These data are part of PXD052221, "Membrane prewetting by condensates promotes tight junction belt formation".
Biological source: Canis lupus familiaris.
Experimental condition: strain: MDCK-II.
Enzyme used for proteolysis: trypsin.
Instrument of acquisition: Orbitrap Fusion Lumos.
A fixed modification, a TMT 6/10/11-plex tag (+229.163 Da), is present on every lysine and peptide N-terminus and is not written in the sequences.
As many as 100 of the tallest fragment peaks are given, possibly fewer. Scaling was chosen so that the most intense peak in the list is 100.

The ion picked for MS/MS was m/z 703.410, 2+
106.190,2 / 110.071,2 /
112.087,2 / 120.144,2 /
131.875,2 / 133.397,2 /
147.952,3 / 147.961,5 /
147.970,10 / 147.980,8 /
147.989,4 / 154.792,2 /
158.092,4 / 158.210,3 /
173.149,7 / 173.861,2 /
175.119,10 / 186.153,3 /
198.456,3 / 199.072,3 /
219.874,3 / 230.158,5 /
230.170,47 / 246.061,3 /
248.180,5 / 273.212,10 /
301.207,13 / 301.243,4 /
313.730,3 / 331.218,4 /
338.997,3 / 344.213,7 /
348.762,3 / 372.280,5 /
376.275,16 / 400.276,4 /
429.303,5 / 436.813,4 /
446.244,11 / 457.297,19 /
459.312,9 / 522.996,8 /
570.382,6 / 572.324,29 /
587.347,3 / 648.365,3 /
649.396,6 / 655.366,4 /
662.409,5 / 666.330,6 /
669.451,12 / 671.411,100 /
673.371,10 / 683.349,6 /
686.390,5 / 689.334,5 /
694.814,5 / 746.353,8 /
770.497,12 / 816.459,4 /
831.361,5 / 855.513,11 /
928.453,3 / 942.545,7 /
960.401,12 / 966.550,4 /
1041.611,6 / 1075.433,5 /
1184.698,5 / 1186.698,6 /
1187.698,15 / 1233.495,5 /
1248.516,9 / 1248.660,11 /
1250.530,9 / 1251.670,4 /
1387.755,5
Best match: AVGDTPIM[Oxidation]K, probability 99%
Explained intensity: 50%; Protein match: Ubiquitin-like protein ATG12 (ATG12, A0A8C0SEB7); Species: Canis lupus; Neutral mass: 1404.805 Da
Annotation: cleaved tag at 230.17 | a1 at 273.21 | b1 at 301.21 | a2 at 372.28 | y1 at 376.28 | b2 at 400.28 | a3 at 429.30 | b3 at 457.30 | y2-CH4SO at 459.31 | b4 at 572.32 | b5-H2O at 655.37 | y4-CH4SO at 669.45 | p-CH4SO(2+) at 671.41 | b5 at 673.37 | y5-CH4SO at 770.50 | y7-CH4SO at 942.55 | b8-CH4SO at 966.55 | y8-CH4SO at 1041.61